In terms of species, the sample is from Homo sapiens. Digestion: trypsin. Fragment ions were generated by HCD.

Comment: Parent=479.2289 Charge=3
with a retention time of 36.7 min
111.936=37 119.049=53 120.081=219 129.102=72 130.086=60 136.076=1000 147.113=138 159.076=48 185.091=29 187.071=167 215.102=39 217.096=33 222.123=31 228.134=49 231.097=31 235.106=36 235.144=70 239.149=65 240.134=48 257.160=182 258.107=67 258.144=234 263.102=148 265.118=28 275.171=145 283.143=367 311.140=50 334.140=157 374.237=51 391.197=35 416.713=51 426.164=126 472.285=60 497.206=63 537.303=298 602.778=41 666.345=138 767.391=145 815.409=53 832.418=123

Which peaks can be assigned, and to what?
147.11 (y1 +K) | 275.17 (y2 +Q) | 374.24 (y3 +V) | 537.30 (y4 +Y) | 666.35 (y5 +E) | 767.39 (y6 +T) | 311.14 (b2 +YF) | 426.16 (b3 +D) | 497.21 (b4 +A) | 129.10 (y1-H2O) | 130.09 (y1-NH3) | 257.16 (y2-H2O) | 258.14 (y2-NH3) | 283.14 (a2) | 159.08 (int(DA-CO)) | 187.07 (int(DA)) | 228.13 (int(VQ)) | 231.10 (int(TE)) | 235.11 (int(FD-CO)) | 258.11 (int(DAA)) | 263.10 (int(FD)) | 334.14 (int(FDA)) | 391.20 (int(YVQ)) | 120.08 (immonium F) | 136.08 (immonium Y)

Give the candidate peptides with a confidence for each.
YFDAATTEYVQK - almost certain, 99%

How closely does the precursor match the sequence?
Taking 479.2295 as the calculated m/z, the error equals -1.3 ppm.

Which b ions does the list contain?
b2, b3 and b4.

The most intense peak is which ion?
Assignment for m/z 136.076: immonium Y, i.e. the immonium ion of tyrosine.

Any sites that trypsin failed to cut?
No, none.